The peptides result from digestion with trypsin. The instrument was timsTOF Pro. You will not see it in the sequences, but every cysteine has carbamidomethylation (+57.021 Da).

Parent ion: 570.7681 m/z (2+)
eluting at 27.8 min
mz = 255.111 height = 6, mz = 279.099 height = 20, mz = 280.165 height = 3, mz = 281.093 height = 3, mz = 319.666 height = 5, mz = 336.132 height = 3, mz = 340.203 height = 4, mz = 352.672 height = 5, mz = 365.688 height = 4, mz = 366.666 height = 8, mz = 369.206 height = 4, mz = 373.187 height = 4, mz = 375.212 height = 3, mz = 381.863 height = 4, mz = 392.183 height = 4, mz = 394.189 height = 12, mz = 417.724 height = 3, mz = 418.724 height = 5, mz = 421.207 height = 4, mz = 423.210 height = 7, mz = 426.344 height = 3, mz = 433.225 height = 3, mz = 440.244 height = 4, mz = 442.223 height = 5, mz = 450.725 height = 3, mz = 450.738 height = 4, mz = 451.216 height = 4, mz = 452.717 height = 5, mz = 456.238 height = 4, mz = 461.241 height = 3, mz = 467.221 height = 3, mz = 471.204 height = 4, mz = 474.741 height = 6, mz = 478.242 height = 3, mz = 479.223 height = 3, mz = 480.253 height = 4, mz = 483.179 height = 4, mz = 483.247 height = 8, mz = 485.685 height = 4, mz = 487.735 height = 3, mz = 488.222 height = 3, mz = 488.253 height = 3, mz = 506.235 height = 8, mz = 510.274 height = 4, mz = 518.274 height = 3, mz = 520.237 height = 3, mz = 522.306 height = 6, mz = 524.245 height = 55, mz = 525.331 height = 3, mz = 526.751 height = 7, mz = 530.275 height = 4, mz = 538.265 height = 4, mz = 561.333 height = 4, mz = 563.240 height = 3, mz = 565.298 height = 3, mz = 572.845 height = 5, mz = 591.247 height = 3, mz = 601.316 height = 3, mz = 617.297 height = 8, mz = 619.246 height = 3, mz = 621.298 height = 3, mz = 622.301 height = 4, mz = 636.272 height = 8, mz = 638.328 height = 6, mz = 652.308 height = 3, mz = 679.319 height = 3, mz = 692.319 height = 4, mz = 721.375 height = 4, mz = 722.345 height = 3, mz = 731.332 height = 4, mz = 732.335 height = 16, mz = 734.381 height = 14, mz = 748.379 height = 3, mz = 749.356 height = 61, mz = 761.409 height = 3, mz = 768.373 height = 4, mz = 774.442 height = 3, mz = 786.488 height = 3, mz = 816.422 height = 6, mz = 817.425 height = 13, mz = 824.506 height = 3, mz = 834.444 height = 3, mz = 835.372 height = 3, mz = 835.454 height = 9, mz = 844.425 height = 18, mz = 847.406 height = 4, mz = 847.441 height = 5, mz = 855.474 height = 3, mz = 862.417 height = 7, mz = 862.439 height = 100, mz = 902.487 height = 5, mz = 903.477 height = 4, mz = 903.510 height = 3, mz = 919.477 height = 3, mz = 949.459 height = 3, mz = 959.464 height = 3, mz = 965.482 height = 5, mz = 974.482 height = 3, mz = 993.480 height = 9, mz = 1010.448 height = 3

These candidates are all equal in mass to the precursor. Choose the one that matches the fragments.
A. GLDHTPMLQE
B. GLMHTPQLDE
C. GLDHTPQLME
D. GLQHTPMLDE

Answer: C (GLDHTPQLME).

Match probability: 0.98
Ions assigned: 279.099 [y2], 366.666 [b7-NH3++], 373.187 [internal-QLM], 392.183 [y3], 423.210 [b8-NH3++], 467.221 [internal-LDHT], 506.235 [b5-H2O], 520.237 [y4], 524.245 [b5], 617.297 [y5], 621.298 [b6], 732.335 [b7-NH3], 749.356 [b7], 834.444 [a8], 844.425 [b8-H2O], 862.439 [b8], 965.482 [a9], 993.480 [b9]